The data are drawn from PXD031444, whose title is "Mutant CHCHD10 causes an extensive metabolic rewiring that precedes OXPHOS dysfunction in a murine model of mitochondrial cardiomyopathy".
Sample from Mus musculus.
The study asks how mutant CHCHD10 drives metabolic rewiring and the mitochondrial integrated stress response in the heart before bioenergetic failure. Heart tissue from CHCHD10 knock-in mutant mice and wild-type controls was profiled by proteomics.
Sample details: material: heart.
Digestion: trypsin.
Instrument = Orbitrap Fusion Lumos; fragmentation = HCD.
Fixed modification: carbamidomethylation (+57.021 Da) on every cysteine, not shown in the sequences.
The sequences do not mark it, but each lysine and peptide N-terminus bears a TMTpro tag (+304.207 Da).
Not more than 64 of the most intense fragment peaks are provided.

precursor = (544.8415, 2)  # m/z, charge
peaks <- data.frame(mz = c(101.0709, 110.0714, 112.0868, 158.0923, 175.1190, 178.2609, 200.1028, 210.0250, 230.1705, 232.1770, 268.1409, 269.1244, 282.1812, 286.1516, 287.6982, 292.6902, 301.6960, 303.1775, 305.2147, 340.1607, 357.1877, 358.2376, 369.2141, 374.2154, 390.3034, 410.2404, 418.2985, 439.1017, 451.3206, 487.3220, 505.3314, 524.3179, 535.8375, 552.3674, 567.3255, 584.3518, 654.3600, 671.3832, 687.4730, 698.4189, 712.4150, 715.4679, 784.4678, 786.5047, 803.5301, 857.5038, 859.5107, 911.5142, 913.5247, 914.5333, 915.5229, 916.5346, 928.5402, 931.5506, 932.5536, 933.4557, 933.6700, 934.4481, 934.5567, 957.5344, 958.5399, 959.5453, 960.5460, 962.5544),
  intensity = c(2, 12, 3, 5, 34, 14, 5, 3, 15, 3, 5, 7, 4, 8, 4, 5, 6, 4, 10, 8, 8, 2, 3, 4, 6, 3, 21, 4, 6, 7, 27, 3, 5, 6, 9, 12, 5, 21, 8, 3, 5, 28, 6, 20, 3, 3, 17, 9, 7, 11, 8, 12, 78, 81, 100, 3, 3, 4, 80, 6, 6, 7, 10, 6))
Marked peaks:
- 101.0709: Imm-Q
- 112.0868: Imm-R-NH3
- 158.0923: y1-NH3
- 175.1190: y1
- 282.1812: PLA internal
- 286.1516: y2-NH3
- 303.1775: y2
- 305.2147: intact tag
- 357.1877: y3-NH3
- 369.2141: SPLA internal
- 374.2154: y3
- 390.3034: a1
- 410.2404: PLAQ internal
- 418.2985: b1
- 487.3220: b2-H2O
- 505.3314: b2
- 535.8375: prec-H2O 2+
- 567.3255: y5-NH3
- 584.3518: y5
- 654.3600: y6-NH3
- 671.3832: y6
- 687.4730: a4
- 715.4679: b4
- 786.5047: b5
Candidates: {"LSPLAQR": "99%"}
PTMs: only the fixed ones | Monoisotopic mass: 1087.6674 Da | Explained intensity: 31% | Backbone bonds with an ion: 5 of 6 | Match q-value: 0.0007 | Protein: Malonate--CoA ligase ACSF3, mitochondrial (Acsf3, Q3URE1) | Taxon: Mus musculus | Observed mass: 1087.668 Da | Order not shown by the fragments: P3-L4